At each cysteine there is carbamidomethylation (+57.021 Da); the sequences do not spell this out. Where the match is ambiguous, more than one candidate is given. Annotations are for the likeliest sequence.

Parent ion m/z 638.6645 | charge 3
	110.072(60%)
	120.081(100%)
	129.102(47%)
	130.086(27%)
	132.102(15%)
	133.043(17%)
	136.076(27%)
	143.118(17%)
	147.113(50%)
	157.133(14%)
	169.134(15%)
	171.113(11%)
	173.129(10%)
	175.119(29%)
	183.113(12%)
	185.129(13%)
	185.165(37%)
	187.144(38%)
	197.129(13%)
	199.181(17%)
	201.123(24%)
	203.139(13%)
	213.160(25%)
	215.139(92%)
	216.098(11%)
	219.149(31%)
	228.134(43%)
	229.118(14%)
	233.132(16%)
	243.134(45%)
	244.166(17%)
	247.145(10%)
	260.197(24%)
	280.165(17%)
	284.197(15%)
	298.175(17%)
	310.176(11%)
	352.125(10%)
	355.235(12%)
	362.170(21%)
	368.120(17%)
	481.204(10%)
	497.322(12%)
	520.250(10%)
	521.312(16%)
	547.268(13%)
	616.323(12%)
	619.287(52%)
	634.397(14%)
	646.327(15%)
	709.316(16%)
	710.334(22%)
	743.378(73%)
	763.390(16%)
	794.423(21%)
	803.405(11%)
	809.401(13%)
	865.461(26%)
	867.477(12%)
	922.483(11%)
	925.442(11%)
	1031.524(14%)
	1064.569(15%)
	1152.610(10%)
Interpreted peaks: 147.113 [y1 +K] | 260.197 [y2 +I] | 521.312 [y4 +NF] | 634.397 [y5 +I] | 794.423 [y6 +C] | 865.461 [y7 +A] | 1152.610 [y10 +SSL] | 243.134 [b2 +LE] | 129.102 [y1-H2O] | 130.086 [y1-NH3] | 1031.524 [b10-H2O] | 215.139 [a2] | 520.250 [internal PEHGV] | 110.072 [Imm-H] | 120.081 [Imm-F] | 133.043 [Imm-C(cam)]
Potential peptides:
#1 LEPEHGVSSLACINFIK	near certain
Modified residues: only the fixed ones | Elemental formula: C85H136N22O26S | Explained intensity: 39% | Measured neutral mass: 1912.972 Da | Stretches of unproven order: L1-E2, P3-V7, S8-L10, N14-F15

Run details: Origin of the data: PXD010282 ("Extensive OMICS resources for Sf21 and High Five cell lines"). Species in the dataset: Spodoptera frugiperda and Trichoplusia ni. The sample: strain: Sf21; material: cells; extract: tryptic peptides, high pH reversed-phase prefractionated; method: MaxQuant Andromeda peak list, HCD FTMS. The digest was prepared with trypsin. Where isotope peaks gave a fragment's charge, it was converted to its singly charged m/z.